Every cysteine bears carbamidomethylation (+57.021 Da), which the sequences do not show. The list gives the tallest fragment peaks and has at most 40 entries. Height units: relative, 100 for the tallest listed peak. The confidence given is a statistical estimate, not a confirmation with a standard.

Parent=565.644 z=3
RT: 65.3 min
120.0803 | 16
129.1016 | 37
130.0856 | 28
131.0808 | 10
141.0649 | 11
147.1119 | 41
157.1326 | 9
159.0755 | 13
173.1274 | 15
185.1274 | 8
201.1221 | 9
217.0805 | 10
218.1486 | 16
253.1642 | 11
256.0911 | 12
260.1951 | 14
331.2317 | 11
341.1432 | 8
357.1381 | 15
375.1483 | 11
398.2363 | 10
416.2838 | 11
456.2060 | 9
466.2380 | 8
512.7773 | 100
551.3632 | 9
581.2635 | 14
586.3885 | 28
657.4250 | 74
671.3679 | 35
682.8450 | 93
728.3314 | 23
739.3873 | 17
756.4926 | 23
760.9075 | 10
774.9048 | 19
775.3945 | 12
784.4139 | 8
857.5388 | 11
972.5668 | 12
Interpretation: LRAPLSRDDPAGDLAK (confidence 0.90)
Modified residues: none
Molecular formula: C72H123N23O24
Theoretical neutral mass: 1693.9111 Da
Explained intensity: 54%
Cleavages seen: 5 of 15
Protein match: Envoplakin a (evpla, A0A671YGU6)
Protein's organism: Sparus aurata
Neutral mass: 1693.910 Da
Stretches of unproven order: L1-L5, S6-D9, P10-D13
Annotated peaks:
| m/z | ion |
|---|---|
| 147.1119 | y1 |
| 218.1486 | y2 |
| 331.2317 | y3 |
| 671.3679 | y7 |
| 551.3632 | b5 |
| 512.7773 | b9^2+ |
| 682.8450 | b13^2+ |
| 739.3873 | b14^2+ |
| 774.9048 | b15^2+ |
| 129.1016 | y1-18 |
| 130.0856 | y1-17 |
| 201.1221 | y2-17 |
| 253.1642 | b2-17 |
| 157.1326 | int LA-28 |
| 185.1274 | int LA |
| 341.1432 | int DPAG |
Likely interfering peptide: GTDTVAGIGVIK (2+), giving b2 159.0755, y2 260.1951, b4 375.1483, y4 416.2838, y6 586.3885, y7 657.4250, y8 756.4926, y9 857.5388, y10 972.5668

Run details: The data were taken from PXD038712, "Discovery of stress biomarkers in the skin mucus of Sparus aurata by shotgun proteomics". Sample source (organism): Sparus aurata. Sample conditions: material: skin mucus; treatment: hypoxia. Digestion of the proteins employed trypsin. Instrument = Q Exactive.